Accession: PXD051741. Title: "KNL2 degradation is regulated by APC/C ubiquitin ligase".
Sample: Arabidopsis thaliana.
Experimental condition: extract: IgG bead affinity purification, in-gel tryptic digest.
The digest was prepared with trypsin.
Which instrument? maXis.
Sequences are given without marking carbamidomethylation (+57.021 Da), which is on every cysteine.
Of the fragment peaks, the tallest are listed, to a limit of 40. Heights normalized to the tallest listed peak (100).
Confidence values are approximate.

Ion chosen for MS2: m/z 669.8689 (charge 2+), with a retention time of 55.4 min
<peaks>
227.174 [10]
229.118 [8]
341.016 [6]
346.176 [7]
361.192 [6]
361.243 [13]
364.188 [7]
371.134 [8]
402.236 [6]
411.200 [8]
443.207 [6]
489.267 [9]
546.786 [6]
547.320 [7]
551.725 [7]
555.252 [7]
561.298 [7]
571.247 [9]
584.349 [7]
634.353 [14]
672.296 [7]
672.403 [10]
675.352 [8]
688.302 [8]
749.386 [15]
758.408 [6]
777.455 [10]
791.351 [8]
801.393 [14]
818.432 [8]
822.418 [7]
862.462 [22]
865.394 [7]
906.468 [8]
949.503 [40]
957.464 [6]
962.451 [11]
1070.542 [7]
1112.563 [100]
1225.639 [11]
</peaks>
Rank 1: IIYSIDSWTLK, almost certain
Chemical formula: C64H99N13O18
Calculated monoisotopic mass: 1337.7231 Da
Error: +0.1 ppm
Explained intensity: 51%
Peak annotations:
<peaks>
227.174 [10] b2
229.118 [8] ID internal
341.016 [6] n/a
346.176 [7] n/a
361.192 [6] n/a
361.243 [13] y3
364.188 [7] n/a
371.134 [8] n/a
402.236 [6] n/a
411.200 [8] n/a
443.207 [6] n/a
489.267 [9] n/a
546.786 [6] n/a
547.320 [7] y4
551.725 [7] n/a
555.252 [7] n/a
561.298 [7] n/a
571.247 [9] n/a
584.349 [7] n/a
634.353 [14] y5
672.296 [7] n/a
672.403 [10] n/a
675.352 [8] n/a
688.302 [8] n/a
749.386 [15] y6
758.408 [6] n/a
777.455 [10] n/a
791.351 [8] n/a
801.393 [14] n/a
818.432 [8] n/a
822.418 [7] n/a
862.462 [22] y7
865.394 [7] n/a
906.468 [8] n/a
949.503 [40] y8
957.464 [6] n/a
962.451 [11] n/a
1070.542 [7] n/a
1112.563 [100] y9
1225.639 [11] y10
</peaks>